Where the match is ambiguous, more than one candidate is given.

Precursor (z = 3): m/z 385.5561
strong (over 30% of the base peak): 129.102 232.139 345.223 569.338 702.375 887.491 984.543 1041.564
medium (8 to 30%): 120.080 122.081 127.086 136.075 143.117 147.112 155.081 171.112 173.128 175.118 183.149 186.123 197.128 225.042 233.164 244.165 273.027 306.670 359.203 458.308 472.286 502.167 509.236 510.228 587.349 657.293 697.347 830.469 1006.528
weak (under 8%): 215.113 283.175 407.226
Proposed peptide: IGPGKDEILGR
Confidence: 99%
Mods: none | Mass error: +0.8 ppm | Source protein: Multiple C2 domain and transmembrane region protein 6 (MCTP6, Q9SKA3) | Protein positions: 529-539 | Measured neutral mass: 1153.646 Da | Order not fixed by the main ion series: none
Ion assignments: 127.086: int GP-CO, 143.117: a2, 155.081: int GP, 171.112: b2, 175.118: y1, 186.123: int GK, 215.113: y2-NH3, 232.139: y2, 283.175: int PGK, 345.223: y3, 407.226: y7-NH3++, 458.308: y4, 569.338: y5-H2O, 587.349: y5, 697.347: b7, 702.375: y6, 830.469: y7, 887.491: y8, 984.543: y9, 1041.564: y10

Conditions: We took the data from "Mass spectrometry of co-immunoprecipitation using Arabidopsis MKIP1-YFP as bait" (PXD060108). Source species: Arabidopsis thaliana. Co-immunoprecipitation with anti-YFP beads coupled to shotgun proteomics was used to identify proteins bound to the plastid protein MKIP1 in Arabidopsis lines expressing MKIP1-YFP, with untransformed wild-type (Col-0) plants as controls. Three independent experiments with multiple replicate plants were analysed separately. The sample: strain: Col-0; extract: anti-YFP co-immunoprecipitate. Digestion was done with trypsin. Spectrometer: Q Exactive. Fragment m/z values are singly charged equivalents where a charge could be assigned, and as recorded otherwise.